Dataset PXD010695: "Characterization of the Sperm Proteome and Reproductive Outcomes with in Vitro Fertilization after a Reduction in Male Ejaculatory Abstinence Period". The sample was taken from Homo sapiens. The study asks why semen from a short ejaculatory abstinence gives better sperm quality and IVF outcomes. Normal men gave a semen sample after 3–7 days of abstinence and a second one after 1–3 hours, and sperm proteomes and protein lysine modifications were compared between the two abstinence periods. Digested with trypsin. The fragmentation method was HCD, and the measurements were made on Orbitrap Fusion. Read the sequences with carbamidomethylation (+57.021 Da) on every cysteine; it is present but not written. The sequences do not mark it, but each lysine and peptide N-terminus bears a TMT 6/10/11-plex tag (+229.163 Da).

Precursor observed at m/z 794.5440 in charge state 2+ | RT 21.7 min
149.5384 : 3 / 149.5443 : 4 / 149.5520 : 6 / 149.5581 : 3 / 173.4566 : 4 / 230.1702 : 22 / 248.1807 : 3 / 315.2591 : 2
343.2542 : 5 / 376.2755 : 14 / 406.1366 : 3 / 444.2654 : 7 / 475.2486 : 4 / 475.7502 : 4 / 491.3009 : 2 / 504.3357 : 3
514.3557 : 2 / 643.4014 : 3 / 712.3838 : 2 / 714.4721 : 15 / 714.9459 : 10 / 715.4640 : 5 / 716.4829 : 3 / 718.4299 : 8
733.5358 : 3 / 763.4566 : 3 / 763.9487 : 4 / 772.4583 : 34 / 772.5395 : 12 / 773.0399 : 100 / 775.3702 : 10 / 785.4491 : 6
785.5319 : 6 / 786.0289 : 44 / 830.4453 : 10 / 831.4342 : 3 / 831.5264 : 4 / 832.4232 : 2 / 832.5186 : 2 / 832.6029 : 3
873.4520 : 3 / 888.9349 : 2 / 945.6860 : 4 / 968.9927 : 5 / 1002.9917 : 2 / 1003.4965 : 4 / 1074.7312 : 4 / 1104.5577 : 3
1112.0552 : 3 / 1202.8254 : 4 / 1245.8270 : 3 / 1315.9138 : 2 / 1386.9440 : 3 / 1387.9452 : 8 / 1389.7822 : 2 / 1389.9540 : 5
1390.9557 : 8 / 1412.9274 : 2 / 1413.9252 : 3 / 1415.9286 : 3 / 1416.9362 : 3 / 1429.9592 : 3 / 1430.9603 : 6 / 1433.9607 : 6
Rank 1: LQTAVLKK, 0.95
Cleavages seen: 4 of 7
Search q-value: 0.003
Protein match: Caldesmon (CALD1, Q05682)
Position in protein: 428-435
Neutral mass: 1587.073 Da
Residues whose order the peaks leave open: Q2-A4, V5-L6
Assigned peaks: y1 376.2755, y2 733.5358, y4 945.6860, y7 1245.8270, b1 343.2542, b4 643.4014, a1 315.2591, parent-H2O++ 785.5319, parent-NH3++ 786.0289, whole tag 230.1702